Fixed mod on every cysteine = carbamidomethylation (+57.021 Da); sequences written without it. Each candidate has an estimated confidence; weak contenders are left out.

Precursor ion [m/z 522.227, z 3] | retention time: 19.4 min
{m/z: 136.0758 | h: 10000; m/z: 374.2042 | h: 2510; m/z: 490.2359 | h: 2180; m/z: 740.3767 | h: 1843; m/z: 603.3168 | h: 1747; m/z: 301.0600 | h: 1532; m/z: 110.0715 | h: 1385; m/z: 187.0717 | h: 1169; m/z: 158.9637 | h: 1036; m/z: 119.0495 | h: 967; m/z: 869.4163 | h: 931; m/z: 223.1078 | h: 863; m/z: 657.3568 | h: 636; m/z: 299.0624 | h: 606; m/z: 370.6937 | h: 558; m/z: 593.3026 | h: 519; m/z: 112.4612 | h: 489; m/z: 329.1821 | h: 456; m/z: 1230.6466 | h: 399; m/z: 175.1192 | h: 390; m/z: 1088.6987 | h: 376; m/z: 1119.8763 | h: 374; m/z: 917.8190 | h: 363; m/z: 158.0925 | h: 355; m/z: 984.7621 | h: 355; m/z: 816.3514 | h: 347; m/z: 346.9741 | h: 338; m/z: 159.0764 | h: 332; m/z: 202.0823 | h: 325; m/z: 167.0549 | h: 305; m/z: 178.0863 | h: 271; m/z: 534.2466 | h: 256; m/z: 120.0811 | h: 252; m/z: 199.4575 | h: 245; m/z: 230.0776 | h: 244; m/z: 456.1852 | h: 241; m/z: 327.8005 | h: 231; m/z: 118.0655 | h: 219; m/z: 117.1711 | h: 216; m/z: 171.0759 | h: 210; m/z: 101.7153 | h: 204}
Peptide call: YSDNSEEHINSNR
Certainty: 90%
Modified residues: none
Molecular formula: C62H93N21O27
Calculated monoisotopic mass: 1563.6550 Da
Matched intensity: 58%
Bond coverage: 5 of 12
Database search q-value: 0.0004
Observed mass: 1563.659 Da
What each peak is: 175.1192 -> y1 +R, 490.2359 -> y4 +NSN, 603.3168 -> y5 +I, 740.3767 -> y6 +H, 370.6937 -> y6^2, 869.4163 -> y7 +E, 158.0925 -> y1-17, 534.2466 -> y9-18^2, 223.1078 -> a2, 202.0823 -> NS internal, 230.0776 -> DN internal, 110.0715 -> H immonium, 136.0758 -> Y immonium

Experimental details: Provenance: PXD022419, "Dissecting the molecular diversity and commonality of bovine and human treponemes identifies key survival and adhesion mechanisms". Sample conditions: organism: Treponema pedis; material: cell pellet. Digest: trypsin. The instrument in this experiment was Q Exactive.